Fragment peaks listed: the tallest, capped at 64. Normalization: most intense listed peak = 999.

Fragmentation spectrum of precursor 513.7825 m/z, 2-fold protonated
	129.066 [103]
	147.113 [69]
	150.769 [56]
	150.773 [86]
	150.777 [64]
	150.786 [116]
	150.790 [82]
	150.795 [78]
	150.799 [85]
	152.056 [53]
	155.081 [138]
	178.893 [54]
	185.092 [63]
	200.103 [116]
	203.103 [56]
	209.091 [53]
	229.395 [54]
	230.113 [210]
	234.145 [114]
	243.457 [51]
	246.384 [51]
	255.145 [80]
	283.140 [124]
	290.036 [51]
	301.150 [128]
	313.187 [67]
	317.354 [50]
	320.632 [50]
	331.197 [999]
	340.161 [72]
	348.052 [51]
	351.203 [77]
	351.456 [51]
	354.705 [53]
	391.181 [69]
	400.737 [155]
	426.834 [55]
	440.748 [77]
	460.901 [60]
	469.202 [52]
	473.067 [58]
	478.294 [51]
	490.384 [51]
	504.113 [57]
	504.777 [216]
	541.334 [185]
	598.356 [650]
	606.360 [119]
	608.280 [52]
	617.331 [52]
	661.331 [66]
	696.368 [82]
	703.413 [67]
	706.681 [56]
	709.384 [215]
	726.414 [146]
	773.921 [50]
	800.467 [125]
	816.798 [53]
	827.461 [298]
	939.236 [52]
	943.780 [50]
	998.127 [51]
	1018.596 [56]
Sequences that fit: {"AGATQGPLPSK": 0.99}
Modifications: none; Elemental formula: C44H75N13O15; Monoisotopic mass: 1025.5506 Da; Share of listed intensity explained: 59%; Bond coverage: 8 of 10; Residues whose order the peaks leave open: A1-G2, P7-L8
Annotation: 129.066 (b2), 147.113 (y1), 155.081 (GP internal), 185.092 (PS internal), 200.103 (b3), 230.113 (TQ internal), 234.145 (y2), 283.140 (b4-H2O), 301.150 (b4), 313.187 (y3-H2O), 331.197 (y3), 354.705 (y7-H2O^2), 440.748 (y9-H2O^2), 469.202 (b6-NH3), 504.777 (p-H2O^2), 541.334 (y5), 598.356 (y6), 696.368 (b8), 709.384 (y7-NH3), 726.414 (y7), 827.461 (y8)

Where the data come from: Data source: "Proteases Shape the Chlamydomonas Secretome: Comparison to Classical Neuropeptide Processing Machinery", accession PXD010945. Organism(s): Chlamydomonas reinhardtii. Experimental condition: material: soluble secretome of mating gametes; extract: SDS-PAGE gel slice, tryptic digest. Proteolysis: trypsin. Run on Orbitrap Fusion.